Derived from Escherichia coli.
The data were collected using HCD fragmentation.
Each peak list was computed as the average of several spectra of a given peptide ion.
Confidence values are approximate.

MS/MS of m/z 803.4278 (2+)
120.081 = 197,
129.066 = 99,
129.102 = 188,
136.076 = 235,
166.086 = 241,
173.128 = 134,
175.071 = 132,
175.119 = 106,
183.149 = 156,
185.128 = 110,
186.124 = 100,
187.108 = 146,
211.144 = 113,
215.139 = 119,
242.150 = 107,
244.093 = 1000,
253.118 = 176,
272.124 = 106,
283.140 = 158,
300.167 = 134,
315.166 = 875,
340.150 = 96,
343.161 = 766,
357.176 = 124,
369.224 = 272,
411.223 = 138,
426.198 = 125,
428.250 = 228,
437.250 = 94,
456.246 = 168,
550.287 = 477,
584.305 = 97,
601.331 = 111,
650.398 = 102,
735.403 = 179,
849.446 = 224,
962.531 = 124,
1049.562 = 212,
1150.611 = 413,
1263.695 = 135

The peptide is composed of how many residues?
16 residues in total.

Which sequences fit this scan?
AGDVITSLNGKPISSF, 0.99

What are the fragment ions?
120.08 is F immonium, 129.07 is b2, 166.09 is y1, 175.07 is internal SS, 183.15 is internal PI-CO, 186.12 is internal GK, 211.14 is internal PI, 215.14 is internal IT, 244.09 is b3, 253.12 is y2, 272.12 is internal GDV, 300.17 is internal NGK, 315.17 is a4, 340.15 is y3, 343.16 is b4, 428.25 is a5, 456.25 is b5, 550.29 is y5, 735.40 is y7, 849.45 is y8, 962.53 is y9, 1049.56 is y10, 1150.61 is y11, 1263.70 is y12